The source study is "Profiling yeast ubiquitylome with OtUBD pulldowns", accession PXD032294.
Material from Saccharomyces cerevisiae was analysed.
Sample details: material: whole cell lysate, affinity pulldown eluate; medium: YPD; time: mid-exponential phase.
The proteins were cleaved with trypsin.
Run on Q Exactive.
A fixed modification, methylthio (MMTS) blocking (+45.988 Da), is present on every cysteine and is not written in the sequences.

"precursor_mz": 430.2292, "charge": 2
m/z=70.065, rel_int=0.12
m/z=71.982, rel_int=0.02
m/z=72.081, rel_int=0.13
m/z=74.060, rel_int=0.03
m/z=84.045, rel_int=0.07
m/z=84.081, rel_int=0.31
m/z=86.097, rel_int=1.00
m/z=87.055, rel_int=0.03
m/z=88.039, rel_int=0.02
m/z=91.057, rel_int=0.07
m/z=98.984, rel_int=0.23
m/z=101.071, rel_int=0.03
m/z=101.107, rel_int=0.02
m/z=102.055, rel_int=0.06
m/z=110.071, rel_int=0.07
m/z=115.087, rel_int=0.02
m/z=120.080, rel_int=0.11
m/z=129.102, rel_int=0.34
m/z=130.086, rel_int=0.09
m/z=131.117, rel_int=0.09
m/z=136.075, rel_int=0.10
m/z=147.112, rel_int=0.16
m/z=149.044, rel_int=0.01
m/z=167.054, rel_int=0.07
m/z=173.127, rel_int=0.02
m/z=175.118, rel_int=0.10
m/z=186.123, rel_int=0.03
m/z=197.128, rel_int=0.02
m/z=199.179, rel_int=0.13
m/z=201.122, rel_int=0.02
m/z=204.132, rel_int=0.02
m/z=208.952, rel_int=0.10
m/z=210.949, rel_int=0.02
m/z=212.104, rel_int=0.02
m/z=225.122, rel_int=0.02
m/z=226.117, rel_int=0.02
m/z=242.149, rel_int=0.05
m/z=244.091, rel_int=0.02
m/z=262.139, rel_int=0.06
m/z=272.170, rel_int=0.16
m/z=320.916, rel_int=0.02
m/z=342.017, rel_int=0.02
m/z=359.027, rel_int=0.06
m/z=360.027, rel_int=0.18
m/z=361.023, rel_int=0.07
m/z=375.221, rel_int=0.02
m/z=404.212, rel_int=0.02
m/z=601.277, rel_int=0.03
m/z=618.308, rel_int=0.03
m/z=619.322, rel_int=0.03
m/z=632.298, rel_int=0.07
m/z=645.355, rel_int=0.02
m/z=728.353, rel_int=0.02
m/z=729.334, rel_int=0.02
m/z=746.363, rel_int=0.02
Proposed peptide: LQQDIDK, 0.98
Monoisotopic mass: 858.4447 Da
Bonds covered: 5 of 6
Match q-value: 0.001
From protein: General negative regulator of transcription subunit 5 (NOT5, Q12514)
Organism: Saccharomyces cerevisiae
Measured neutral mass: 858.444 Da
Order not shown by the fragments: Q3-D4
Identified fragments: {"84.05": "imm Q-NH3", "84.08": "imm K-NH3", "86.10": "imm L/I", "88.04": "imm D", "101.07": "imm Q", "101.11": "imm K", "129.10": "y1-H2O", "130.09": "y1-NH3", "147.11": "y1", "225.12": "b2-NH3", "242.15": "b2", "262.14": "y2", "375.22": "y3", "601.28": "y5-NH3", "618.31": "y5", "728.35": "y6-H2O", "729.33": "y6-NH3", "746.36": "y6"}